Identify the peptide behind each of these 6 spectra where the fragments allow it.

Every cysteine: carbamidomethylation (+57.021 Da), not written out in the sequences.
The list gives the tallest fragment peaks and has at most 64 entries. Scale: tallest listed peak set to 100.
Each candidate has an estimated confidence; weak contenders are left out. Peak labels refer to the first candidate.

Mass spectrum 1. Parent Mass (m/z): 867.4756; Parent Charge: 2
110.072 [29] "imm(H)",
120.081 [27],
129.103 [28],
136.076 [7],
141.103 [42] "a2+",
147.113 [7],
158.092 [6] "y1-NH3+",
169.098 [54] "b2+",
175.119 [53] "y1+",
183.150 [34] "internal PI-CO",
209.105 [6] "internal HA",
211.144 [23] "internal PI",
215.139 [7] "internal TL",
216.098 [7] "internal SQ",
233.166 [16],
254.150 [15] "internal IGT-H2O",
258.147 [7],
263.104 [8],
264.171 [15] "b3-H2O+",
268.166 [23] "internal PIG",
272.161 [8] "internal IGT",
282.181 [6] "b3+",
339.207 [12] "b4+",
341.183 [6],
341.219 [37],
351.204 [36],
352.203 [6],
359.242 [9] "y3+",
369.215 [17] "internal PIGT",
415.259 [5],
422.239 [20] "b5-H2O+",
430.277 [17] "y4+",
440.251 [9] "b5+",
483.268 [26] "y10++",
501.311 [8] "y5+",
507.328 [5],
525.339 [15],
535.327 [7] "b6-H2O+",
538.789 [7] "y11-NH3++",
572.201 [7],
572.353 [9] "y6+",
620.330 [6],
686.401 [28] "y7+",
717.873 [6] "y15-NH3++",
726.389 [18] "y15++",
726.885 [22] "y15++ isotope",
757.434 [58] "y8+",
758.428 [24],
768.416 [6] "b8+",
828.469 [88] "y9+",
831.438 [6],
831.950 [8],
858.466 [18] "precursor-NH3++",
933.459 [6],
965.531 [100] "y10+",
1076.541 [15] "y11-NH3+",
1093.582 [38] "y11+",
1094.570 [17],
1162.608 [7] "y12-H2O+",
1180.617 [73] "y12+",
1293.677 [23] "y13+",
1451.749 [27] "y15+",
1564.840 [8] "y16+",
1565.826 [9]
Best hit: APIGTLSQHAANAAALAR as its M+1 isotope
Confidence in the match: 99%
Runners-up: none close
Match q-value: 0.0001 | Observed mass: 1732.937 Da (M+1 peak)

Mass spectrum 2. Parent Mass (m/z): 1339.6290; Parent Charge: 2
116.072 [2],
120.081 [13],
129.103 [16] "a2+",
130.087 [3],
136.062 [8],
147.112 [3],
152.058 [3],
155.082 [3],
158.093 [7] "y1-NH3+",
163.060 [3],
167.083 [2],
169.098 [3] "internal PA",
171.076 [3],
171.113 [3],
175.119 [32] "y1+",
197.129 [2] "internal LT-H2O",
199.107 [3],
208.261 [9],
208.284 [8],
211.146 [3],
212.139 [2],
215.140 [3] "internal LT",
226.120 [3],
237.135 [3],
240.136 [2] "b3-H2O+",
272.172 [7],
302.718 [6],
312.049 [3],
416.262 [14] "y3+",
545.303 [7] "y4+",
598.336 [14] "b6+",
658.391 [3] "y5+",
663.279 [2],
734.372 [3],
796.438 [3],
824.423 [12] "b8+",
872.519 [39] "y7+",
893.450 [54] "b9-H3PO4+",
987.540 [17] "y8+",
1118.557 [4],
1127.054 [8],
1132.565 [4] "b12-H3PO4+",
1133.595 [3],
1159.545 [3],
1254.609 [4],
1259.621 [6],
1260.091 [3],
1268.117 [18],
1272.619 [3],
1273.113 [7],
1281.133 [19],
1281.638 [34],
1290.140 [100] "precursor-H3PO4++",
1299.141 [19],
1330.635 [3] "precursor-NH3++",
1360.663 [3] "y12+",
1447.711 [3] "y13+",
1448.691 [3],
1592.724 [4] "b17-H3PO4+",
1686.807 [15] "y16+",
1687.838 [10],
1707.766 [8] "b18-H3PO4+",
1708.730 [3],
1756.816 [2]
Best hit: VGTSPRPES[Phospho]PAASNSGDDLTIEQLR as its M+1 isotope
Confidence in the match: 90%
Runners-up: none close
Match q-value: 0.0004 | Observed mass: 2677.243 Da (M+1 peak)

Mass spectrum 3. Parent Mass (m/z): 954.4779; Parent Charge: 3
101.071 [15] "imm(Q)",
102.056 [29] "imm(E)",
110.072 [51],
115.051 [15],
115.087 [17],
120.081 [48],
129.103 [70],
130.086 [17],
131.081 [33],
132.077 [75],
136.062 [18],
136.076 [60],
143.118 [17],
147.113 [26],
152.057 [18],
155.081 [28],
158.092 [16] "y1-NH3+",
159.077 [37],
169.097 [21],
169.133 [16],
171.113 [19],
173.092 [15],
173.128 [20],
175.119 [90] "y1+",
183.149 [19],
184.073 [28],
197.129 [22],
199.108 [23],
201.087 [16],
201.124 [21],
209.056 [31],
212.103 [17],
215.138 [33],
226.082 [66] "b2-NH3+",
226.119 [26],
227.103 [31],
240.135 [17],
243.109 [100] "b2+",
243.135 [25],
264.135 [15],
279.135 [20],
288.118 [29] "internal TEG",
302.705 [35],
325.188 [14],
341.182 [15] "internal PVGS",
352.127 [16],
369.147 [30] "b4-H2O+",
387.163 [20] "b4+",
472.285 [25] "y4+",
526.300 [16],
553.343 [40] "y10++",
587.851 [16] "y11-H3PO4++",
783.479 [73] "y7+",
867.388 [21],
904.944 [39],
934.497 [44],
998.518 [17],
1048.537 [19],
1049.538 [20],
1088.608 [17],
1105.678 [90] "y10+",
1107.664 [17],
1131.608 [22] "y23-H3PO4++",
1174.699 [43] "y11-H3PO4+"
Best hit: NQSGISSSATEGPVGSKS[Phospho]PPKPLTPSIR as its M+2 isotope
Confidence in the match: 90%
Runners-up: none close
Observed mass: 2860.412 Da (M+2 peak)

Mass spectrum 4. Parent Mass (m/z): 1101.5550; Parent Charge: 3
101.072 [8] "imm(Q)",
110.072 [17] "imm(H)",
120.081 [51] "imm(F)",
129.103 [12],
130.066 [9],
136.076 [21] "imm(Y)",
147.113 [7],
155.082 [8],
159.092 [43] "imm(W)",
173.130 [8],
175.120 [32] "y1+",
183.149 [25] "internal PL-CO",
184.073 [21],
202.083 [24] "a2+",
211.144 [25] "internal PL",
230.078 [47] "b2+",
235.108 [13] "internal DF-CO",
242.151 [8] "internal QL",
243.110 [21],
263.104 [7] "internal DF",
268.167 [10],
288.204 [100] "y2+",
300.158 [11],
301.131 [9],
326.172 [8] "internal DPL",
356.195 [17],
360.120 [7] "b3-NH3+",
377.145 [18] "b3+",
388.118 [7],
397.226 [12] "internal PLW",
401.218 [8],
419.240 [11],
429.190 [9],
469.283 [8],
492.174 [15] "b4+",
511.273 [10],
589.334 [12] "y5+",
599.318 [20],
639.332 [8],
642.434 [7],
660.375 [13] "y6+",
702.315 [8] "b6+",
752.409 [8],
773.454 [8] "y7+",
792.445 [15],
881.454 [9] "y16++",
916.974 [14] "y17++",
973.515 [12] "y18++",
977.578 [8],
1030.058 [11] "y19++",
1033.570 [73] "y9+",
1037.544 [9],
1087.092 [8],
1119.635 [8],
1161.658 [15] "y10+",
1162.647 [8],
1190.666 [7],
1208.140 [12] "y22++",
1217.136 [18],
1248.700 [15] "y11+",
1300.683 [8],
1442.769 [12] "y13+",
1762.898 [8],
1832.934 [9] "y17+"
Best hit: NDFDPLWN[Deamidated]QLLIAGFDGHSKPYLASVDLR
Confidence in the match: 50%
Runners-up: NDFDPLWNQLLIAGFDGHSKPYLASVDLR as its M+1 isotope 25%; NDFDPLWNQ[Deamidated]LLIAGFDGHSKPYLASVDLR 15%
Observed mass: 3301.643 Da

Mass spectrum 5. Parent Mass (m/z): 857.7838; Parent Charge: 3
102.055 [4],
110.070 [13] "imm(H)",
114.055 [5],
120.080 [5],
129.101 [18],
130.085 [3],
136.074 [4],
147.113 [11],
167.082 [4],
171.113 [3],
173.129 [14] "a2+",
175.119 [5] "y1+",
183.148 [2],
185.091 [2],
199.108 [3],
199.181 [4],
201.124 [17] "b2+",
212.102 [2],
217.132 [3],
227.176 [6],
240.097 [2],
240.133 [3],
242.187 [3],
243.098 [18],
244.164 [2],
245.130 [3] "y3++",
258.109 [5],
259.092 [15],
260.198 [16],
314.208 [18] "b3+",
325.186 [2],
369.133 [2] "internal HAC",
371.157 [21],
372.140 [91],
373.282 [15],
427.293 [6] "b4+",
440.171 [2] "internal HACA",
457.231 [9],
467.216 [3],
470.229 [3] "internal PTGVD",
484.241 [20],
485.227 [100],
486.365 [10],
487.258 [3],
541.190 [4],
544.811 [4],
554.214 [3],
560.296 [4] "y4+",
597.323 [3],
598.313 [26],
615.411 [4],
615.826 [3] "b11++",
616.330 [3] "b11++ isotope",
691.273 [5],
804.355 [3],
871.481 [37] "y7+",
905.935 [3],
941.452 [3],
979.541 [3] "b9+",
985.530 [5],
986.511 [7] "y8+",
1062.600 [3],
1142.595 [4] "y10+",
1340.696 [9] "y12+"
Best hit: SIILLHACAHNPTGVDPTLAQWR as its M+1 isotope
Confidence in the match: 99%
Runners-up: none close
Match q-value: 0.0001 | Observed mass: 2570.330 Da (M+1 peak)

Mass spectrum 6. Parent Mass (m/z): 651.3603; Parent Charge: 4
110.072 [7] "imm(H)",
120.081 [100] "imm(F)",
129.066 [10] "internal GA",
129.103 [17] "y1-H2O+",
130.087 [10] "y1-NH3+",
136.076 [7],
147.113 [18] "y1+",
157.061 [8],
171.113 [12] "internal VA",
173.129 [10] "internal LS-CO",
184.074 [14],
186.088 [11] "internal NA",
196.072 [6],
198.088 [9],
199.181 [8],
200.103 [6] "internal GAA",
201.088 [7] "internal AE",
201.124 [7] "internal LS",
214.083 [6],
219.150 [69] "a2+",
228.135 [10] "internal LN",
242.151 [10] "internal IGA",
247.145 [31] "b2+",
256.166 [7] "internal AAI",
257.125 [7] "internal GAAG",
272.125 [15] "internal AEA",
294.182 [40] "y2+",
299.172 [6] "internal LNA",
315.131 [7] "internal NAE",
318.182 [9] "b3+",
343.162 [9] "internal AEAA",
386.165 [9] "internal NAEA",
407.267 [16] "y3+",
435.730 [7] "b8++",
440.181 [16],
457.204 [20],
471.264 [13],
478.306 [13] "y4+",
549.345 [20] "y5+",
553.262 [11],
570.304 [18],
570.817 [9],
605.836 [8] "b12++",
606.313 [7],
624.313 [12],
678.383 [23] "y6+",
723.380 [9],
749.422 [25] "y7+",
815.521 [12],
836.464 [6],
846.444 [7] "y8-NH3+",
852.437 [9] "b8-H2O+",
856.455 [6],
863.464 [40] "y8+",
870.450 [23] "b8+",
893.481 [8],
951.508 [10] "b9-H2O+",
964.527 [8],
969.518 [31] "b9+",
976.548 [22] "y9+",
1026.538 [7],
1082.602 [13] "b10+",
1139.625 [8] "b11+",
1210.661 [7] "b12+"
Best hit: FVALSHNTVIGAAGSSILNAEAAIFK as its M+1 isotope
Confidence in the match: 99%
Runners-up: none close
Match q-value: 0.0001 | Observed mass: 2601.412 Da (M+1 peak)

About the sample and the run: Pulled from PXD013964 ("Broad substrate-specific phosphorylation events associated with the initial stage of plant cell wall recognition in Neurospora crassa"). The sample derives from Neurospora crassa. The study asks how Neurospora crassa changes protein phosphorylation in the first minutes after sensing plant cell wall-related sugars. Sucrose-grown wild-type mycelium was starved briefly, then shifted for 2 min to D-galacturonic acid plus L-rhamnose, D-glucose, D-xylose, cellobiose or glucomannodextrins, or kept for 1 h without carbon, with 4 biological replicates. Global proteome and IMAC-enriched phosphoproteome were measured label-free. The peptides come from proteins digested with trypsin. Spectra from Q Exactive.